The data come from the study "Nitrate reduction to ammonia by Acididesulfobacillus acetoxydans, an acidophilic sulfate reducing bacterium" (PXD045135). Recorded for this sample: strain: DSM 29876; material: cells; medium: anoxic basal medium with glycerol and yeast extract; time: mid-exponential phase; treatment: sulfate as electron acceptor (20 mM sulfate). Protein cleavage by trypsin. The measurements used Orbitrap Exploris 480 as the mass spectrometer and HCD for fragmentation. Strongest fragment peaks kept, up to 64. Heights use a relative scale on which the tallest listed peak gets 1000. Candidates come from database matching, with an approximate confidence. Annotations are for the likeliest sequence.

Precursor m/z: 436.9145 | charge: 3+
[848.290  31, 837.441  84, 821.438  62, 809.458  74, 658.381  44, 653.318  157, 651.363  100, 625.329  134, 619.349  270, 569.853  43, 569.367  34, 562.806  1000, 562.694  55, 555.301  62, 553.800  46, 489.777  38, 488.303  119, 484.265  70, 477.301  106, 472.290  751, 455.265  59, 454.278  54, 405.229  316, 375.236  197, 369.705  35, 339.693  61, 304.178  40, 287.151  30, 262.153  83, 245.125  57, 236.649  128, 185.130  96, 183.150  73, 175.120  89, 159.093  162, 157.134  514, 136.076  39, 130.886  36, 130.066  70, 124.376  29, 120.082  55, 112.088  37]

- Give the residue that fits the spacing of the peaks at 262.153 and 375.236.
  The residue mass of leucine or isoleucine (L/I) is 113.084, which matches the gap of 113.083.

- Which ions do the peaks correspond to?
  112.088 immonium R-17 | 120.082 immonium F | 136.076 immonium Y | 157.134 a2 | 159.093 immonium W | 175.120 y1 | 185.130 b2 | 236.649 y4(2+) | 245.125 y2-17 | 262.153 y2 | 304.178 internal FR | 375.236 y3 | 454.278 y4-18 | 455.265 y4-17 | 472.290 y4 | 488.303 b4 | 553.800 y8-18(2+) | 562.806 y8(2+) | 619.349 y9(2+) | 651.363 b5 | 658.381 y5 | 821.438 y6 | 837.441 b6

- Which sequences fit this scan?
  ALFRYWPLSR, 99%

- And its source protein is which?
  Signal peptidase I (DEACI_2613, A0A8S0WGJ5), residues 166 to 175.

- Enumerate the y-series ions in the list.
  y1, y2, y3, y4, y5, y6, y8 and y9.

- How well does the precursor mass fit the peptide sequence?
  Against the calculated m/z of 436.9119, the error is +5.9 ppm.